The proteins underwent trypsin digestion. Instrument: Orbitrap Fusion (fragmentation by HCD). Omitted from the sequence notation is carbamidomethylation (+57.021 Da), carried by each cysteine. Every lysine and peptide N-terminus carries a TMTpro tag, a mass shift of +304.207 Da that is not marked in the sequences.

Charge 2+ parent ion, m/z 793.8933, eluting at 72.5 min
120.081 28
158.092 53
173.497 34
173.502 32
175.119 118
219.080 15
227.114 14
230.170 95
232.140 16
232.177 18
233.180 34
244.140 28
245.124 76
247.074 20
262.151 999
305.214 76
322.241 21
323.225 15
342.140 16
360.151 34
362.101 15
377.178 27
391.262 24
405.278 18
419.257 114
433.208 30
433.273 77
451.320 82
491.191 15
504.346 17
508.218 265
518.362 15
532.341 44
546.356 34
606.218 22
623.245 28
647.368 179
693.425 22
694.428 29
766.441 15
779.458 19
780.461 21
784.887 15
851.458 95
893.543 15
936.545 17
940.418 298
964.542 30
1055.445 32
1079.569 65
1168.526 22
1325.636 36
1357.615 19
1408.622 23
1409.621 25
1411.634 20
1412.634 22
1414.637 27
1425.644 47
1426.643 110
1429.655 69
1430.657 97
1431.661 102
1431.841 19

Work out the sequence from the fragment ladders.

The precursor, m/z 793.8933 with charge state 2+, has neutral mass 1585.772 Da.

y series read C-terminus first; origin at water plus a proton (19.018):
y1 175.119: +156.101 = R
y2 262.151: +87.032 = S
y3 377.178: +115.027 = D
y4 508.218: +131.040 = M
y5 623.245: +115.027 = D
y(n) 940.418: +317.173 = unidentified residues
y(n) 1055.445: +115.027 = D
y(n) 1168.526: +113.081 = L/I
Spacing between the final y ion and MH+: 418.25 = N with the terminal +304.21

b ladder (N-terminus first), start = proton (1.007):
b1 419.257: +418.250 = N with the terminal +304.21
b2 532.341: +113.084 = L/I
b3 647.368: +115.027 = D
b5 851.458: +204.090 = tentatively F + G, order unknown
b6 964.542: +113.084 = L/I
b7 1079.569: +115.027 = D
b9 1325.636: +246.067 = tentatively D + M, order unknown
Mass difference, last b ion to MH+ minus H2O: 243.13 = tentatively R + S, order unknown

What the steps support is NLD{204.090}LDMDSR; they leave the rest open. L is written for L/I.

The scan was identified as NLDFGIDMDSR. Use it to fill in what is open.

- FG: calculated 204.090, observed 204.090
Total: 1585.773 Da calculated, 1585.772 Da from the precursor.

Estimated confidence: confident
Annotated peaks: {"120.081": "imm. F", "158.092": "y1-NH3", "175.119": "y1", "219.080": "internal DM-CO", "244.140": "y2-H2O", "245.124": "y2-NH3", "247.074": "internal DM", "262.151": "y2", "305.214": "tag ion", "360.151": "y3-NH3", "362.101": "internal DMD", "377.178": "y3", "391.262": "a1", "419.257": "b1", "433.208": "internal LDFG", "491.191": "y4-NH3", "504.346": "a2", "508.218": "y4", "532.341": "b2", "606.218": "y5-NH3", "623.245": "y5", "647.368": "b3", "784.887": "precursor-H2O^2", "851.458": "b5", "936.545": "a6", "940.418": "y8", "964.542": "b6", "1055.445": "y9", "1079.569": "b7", "1168.526": "y10", "1325.636": "b9"}